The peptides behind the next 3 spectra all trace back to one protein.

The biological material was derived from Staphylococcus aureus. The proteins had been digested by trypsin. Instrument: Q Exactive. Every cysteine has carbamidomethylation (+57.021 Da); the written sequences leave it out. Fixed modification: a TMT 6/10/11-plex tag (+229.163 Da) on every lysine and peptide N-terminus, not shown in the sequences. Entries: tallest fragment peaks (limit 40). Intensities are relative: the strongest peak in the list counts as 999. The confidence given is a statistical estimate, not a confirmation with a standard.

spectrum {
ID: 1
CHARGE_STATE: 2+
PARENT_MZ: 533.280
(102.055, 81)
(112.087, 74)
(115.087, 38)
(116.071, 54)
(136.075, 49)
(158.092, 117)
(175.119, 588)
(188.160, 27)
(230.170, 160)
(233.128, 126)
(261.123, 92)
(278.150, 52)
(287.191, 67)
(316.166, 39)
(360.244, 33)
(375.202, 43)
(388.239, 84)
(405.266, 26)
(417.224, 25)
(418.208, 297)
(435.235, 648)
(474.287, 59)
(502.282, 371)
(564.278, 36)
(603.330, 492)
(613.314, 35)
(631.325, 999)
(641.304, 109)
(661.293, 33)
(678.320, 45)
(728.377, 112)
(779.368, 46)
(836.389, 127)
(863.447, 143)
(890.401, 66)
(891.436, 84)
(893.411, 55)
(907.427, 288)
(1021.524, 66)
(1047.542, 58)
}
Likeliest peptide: GTNEPYR
Posterior probability: 99%
Annotation: 175.119 -> y1; 435.235 -> y3; 564.278 -> y4; 678.320 -> y5; 779.368 -> y6; 287.191 -> b1; 388.239 -> b2; 502.282 -> b3; 631.325 -> b4; 728.377 -> b5; 891.436 -> b6; 158.092 -> y1-NH3; 417.224 -> y3-H2O; 418.208 -> y3-NH3; 661.293 -> y5-NH3; 613.314 -> b4-H2O; 360.244 -> a2; 474.287 -> a3; 603.330 -> a4; 863.447 -> a6; 233.128 -> internal PY-CO; 261.123 -> internal PY; 102.055 -> immonium E; 112.087 -> immonium R-NH3; 136.075 -> immonium Y; 230.170 -> tag ion

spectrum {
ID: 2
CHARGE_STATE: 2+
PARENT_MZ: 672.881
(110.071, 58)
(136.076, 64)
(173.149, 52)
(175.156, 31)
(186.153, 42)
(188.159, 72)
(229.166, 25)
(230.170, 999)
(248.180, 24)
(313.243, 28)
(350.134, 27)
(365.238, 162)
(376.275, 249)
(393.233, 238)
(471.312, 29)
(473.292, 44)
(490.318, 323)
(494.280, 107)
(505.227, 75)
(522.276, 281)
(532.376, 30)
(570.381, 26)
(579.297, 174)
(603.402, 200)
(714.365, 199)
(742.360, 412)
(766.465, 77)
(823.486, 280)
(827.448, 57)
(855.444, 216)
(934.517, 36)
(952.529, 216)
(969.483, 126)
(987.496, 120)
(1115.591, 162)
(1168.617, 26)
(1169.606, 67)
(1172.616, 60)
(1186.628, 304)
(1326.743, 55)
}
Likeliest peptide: YEGYINK
Posterior probability: 99%
Annotation: 376.275 -> y1; 490.318 -> y2; 603.402 -> y3; 766.465 -> y4; 823.486 -> y5; 952.529 -> y6; 393.233 -> b1; 522.276 -> b2; 579.297 -> b3; 742.360 -> b4; 855.444 -> b5; 969.483 -> b6; 473.292 -> y2-NH3; 934.517 -> y6-H2O; 365.238 -> a1; 494.280 -> a2; 714.365 -> a4; 827.448 -> a5; 350.134 -> internal EGY; 136.076 -> immonium Y; 230.170 -> tag ion

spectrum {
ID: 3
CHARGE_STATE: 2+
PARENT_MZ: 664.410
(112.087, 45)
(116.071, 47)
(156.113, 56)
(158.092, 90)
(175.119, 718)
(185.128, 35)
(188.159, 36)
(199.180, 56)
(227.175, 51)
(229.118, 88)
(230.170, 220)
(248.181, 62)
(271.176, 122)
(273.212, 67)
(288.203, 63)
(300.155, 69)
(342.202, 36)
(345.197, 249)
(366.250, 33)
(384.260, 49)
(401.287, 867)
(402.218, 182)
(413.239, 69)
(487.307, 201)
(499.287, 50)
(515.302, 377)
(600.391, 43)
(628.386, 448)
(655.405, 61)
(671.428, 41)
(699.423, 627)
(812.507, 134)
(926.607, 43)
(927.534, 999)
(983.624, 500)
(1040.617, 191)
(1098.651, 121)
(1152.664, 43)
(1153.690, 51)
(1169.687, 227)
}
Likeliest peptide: DGILAIDLLR
Posterior probability: 99%
Annotation: 175.119 -> y1; 288.203 -> y2; 401.287 -> y3; 926.607 -> y8; 983.624 -> y9; 345.197 -> b1; 402.218 -> b2; 515.302 -> b3; 628.386 -> b4; 699.423 -> b5; 812.507 -> b6; 927.534 -> b7; 1040.617 -> b8; 158.092 -> y1-NH3; 271.176 -> y2-NH3; 384.260 -> y3-NH3; 499.287 -> y4-NH3; 487.307 -> a3; 600.391 -> a4; 671.428 -> a5; 655.405 -> prec-H2O²⁺; 185.128 -> internal LA; 199.180 -> internal IL-CO; 227.175 -> internal IL; 229.118 -> internal ID; 300.155 -> internal AID; 342.202 -> internal IDL; 413.239 -> internal LAID; 112.087 -> immonium R-NH3; 230.170 -> tag ion

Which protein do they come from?
tRNA uridine 5-carboxymethylaminomethyl modification enzyme MnmG (mnmG, P64229).

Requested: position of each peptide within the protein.
GTNEPYR (418-424), DGILAIDLLR (502-511), YEGYINK (544-550).

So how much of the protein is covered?
That is 24 of 625 residues, so 4%.